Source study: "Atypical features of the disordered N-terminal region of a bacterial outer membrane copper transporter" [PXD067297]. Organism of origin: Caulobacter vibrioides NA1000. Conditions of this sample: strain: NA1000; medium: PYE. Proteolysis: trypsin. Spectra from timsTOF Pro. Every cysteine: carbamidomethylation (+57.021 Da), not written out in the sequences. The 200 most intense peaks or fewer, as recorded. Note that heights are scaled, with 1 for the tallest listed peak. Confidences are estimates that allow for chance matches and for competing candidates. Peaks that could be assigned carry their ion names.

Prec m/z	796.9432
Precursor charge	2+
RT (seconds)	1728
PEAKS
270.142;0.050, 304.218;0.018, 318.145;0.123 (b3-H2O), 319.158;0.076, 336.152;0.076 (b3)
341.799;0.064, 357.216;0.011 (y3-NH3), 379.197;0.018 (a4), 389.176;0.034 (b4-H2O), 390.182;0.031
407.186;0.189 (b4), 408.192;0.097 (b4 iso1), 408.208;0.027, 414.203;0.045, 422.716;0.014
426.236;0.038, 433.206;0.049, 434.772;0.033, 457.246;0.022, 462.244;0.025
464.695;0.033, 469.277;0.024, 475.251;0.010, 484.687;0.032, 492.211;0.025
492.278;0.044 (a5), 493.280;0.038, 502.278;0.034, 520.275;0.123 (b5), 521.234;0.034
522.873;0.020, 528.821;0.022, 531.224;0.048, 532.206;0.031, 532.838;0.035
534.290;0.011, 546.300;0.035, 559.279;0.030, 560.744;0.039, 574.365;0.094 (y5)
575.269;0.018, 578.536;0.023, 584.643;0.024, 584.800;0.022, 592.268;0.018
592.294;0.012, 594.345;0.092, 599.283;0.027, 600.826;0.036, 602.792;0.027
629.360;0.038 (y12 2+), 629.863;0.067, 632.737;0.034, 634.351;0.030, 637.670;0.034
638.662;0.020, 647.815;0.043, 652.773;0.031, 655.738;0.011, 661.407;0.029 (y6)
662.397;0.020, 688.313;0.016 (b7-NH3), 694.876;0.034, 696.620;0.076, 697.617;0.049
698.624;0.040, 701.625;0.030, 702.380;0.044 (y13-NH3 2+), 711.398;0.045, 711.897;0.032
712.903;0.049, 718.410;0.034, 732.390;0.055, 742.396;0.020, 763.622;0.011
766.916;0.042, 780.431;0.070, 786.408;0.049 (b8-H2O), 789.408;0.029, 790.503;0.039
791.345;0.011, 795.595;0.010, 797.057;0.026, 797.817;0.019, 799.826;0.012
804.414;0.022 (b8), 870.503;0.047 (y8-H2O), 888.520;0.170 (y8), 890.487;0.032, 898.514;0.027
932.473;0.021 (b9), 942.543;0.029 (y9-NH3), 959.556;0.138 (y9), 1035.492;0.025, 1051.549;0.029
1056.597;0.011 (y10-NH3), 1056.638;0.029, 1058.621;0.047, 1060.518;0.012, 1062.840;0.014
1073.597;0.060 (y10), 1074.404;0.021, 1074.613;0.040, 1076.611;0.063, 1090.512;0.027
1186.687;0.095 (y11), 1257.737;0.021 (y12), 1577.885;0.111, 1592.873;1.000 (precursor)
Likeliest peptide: ATYAINAVQSSLAKR, 0.99
Mass error: +2.3 ppm
Cleavages seen: 8 of 14
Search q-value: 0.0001
Protein match: TonB accessory protein exbB (exbB, A0A0H3CAE9)
Protein positions: 185-199
Species: Caulobacter vibrioides
Measured neutral mass: 1591.872 Da
Residues whose order the peaks leave open: A1-Y3, S11-R15